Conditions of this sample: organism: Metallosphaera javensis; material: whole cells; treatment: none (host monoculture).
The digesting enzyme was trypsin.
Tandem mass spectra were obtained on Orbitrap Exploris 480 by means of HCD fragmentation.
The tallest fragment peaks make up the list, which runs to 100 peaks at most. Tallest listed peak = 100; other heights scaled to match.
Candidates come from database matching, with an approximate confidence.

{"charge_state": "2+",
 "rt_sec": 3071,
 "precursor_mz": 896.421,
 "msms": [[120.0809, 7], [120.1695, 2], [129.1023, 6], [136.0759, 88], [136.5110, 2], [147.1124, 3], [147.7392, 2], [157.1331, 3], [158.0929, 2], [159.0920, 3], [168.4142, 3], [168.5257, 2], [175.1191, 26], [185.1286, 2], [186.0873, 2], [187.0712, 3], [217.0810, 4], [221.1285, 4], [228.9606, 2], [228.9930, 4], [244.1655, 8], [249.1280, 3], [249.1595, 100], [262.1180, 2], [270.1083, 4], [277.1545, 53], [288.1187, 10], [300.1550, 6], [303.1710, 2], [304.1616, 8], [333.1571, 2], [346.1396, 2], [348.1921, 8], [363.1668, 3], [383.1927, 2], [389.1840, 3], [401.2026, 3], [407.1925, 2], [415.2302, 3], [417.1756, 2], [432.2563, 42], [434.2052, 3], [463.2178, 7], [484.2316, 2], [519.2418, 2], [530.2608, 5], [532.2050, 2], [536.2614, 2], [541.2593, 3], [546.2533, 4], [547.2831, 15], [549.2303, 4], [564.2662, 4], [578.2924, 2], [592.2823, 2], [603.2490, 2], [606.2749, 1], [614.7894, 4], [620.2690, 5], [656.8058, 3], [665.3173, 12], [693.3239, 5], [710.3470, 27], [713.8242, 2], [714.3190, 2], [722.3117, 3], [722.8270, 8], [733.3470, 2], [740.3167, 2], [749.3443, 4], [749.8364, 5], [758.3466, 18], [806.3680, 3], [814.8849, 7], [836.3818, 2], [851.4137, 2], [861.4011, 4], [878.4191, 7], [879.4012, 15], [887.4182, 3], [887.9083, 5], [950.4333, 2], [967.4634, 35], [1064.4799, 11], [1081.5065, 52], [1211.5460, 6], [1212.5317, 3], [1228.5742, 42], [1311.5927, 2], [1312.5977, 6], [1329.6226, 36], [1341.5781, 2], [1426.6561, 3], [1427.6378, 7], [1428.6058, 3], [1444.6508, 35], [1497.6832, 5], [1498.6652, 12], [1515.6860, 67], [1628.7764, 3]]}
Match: YLADTFNAWYDKER (confidence 99%)
Explained intensity: 87%; Bond coverage: 12 of 13; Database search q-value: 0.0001; Neutral mass: 1790.827 Da; Stretches of unproven order: A8-W9
Fragment assignments: 120.0809 -> imm. F, 136.0759 -> imm. Y, 157.1331 -> int(LA-CO), 158.0929 -> y1-NH3+, 159.0920 -> imm. W, 175.1191 -> y1+, 185.1286 -> int(LA), 186.0873 -> int(NA), 187.0712 -> int(AD), 217.0810 -> int(DT), 249.1595 -> a2+, 262.1180 -> int(FN), 270.1083 -> int(ADT-H2O), 277.1545 -> b2+, 288.1187 -> int(ADT), 300.1550 -> int(LAD), 304.1616 -> y2+, 333.1571 -> int(FNA), 348.1921 -> b3+, 363.1668 -> int(TFN), 401.2026 -> int(LADT), 407.1925 -> int(YDK), 415.2302 -> y3-NH3+, 432.2563 -> y3+, 434.2052 -> int(TFNA), 463.2178 -> b4+, 484.2316 -> y7++, 530.2608 -> y4-NH3+, 541.2593 -> y8++, 546.2533 -> b5-H2O+, 547.2831 -> y4+, 564.2662 -> b5+, 606.2749 -> y9-NH3++, 614.7894 -> y9++, 656.8058 -> y10-NH3++, 665.3173 -> y10++, 693.3239 -> b6-H2O+, 710.3470 -> y5+, 713.8242 -> y11-H2O++, 714.3190 -> y11-NH3++, 722.8270 -> y11++, 749.3443 -> y12-H2O++, 749.8364 -> y12-NH3++, 758.3466 -> y12++, 806.3680 -> y13-NH3++, 814.8849 -> y13++, 887.4182 -> parent-H2O++, 887.9083 -> parent-NH3++, 950.4333 -> y7-NH3+, 967.4634 -> y7+, 1064.4799 -> b9-H2O+, 1081.5065 -> y8+, 1211.5460 -> y9-NH3+, 1228.5742 -> y9+, 1312.5977 -> y10-NH3+, 1329.6226 -> y10+, 1444.6508 -> y11+, 1497.6832 -> y12-H2O+, 1498.6652 -> y12-NH3+, 1515.6860 -> y12+, 1628.7764 -> y13+